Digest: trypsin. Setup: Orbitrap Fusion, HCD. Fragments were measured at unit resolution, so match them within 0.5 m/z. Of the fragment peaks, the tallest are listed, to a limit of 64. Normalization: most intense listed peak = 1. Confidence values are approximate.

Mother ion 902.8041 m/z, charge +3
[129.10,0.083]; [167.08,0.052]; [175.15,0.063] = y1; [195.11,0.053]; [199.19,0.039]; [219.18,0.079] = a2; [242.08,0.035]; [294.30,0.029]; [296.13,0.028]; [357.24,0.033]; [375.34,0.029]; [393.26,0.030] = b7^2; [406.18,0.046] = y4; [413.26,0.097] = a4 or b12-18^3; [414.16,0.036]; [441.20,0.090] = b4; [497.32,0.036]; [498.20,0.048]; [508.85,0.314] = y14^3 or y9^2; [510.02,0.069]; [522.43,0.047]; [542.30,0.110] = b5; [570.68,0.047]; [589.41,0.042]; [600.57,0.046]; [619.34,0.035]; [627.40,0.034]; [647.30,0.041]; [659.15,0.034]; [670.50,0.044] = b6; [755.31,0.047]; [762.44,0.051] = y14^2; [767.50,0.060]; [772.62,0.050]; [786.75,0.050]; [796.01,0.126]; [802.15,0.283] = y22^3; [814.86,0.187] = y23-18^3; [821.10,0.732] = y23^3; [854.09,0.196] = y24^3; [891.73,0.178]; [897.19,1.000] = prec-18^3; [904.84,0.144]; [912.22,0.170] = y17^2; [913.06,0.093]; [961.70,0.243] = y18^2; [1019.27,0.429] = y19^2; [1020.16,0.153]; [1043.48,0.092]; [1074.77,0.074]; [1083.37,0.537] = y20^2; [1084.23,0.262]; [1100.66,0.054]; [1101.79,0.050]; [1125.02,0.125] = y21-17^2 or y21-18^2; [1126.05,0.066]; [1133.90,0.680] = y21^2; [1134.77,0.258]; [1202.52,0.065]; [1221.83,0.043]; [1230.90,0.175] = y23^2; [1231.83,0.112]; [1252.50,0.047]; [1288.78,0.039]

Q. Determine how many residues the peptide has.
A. It has 25 residues.

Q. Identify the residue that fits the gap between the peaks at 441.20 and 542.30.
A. Delta = 101.10; match: threonine (T) (residue mass 101.05).

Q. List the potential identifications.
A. FVGHTKDVLSVAFSSDNRQIVSGSR (99%)

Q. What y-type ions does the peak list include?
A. y1, y4, y14, y17, y18, y19, y20, y21, y22, y23 and y24.

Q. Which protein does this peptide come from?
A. Small ribosomal subunit protein RACK1 (RACK1, P63244), residues 101 to 125.

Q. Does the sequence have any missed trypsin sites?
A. 2 altogether: after K6 and R18.